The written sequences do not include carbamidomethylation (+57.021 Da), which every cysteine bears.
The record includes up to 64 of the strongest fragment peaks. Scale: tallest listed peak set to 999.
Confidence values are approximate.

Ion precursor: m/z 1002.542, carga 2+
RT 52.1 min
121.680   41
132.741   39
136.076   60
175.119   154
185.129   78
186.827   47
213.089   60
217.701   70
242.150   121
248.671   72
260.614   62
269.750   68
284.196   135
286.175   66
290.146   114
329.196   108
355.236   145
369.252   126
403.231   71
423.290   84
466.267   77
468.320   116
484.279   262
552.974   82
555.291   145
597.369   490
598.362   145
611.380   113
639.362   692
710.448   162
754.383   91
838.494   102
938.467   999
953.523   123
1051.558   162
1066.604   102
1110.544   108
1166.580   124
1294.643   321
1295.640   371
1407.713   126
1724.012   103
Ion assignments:
- 175.119: y1 +R
- 290.146: y2 +D
- 403.231: y3 +I
- 639.362: y5 +HV
- 754.383: y6 +N[Deamidated]
- 938.467: y8 +PS
- 1051.558: y9 +L
- 1166.580: y10 +D
- 1294.643: y12 +GA
- 1407.713: y13 +I
- 185.129: b2 +IA
- 284.196: b3 +V
- 355.236: b4 +A
- 468.320: b5 +L
- 597.369: b6 +E
- 710.448: b7 +I
- 838.494: b9 +GA
- 953.523: b10 +D
- 1066.604: b11 +L
- 484.279: y4-H2O
- 242.150: int AVA
- 1295.640: y12 13C
ID: IAVALEIGADLPSN[Deamidated]HVIDR (prob. 99%)
Theoretical neutral mass: 2003.0688 Da
Measured neutral mass: 2003.069 Da

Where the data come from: Sample source (organism): Homo sapiens. The enzyme used for digestion was trypsin. Tandem mass spectra were obtained by HCD.